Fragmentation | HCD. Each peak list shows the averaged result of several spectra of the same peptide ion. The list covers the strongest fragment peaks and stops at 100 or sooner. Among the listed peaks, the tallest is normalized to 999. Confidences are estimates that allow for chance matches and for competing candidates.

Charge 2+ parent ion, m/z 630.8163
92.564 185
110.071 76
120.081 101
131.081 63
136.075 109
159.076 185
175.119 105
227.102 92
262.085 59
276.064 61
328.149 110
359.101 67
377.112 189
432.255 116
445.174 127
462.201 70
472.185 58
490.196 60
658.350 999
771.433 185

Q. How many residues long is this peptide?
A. A total of 12 residues.

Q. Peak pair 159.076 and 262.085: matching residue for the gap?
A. The distance between the peaks is 103.009, which fits the residue mass of cysteine (C), 103.009.

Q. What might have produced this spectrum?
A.
1) TGCDLLPETVGR (near certain)

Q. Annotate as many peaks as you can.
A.
658.35  y6
377.11  b4
159.08  b2
771.43  y7
432.26  y4
328.15  int. PET
175.12  y1
227.10  int. PE
462.20  a5
359.10  b4-H2O
131.08  a2
276.06  int. GCD
490.20  b5
262.09  b3
472.19  b5-H2O

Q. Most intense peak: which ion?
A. Assignment for m/z 658.350: y6, i.e. the last 6 residues (PETVGR), charge 1+.

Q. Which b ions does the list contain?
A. b2, b3, b4 and b5.

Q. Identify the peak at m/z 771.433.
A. The m/z 771.433 peak is y7, meaning the last 7 residues (LPETVGR), charge 1+.

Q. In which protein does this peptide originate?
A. 4-hydroxy-tetrahydrodipicolinate synthase (dapA, P0A6L2), residues 139 to 150.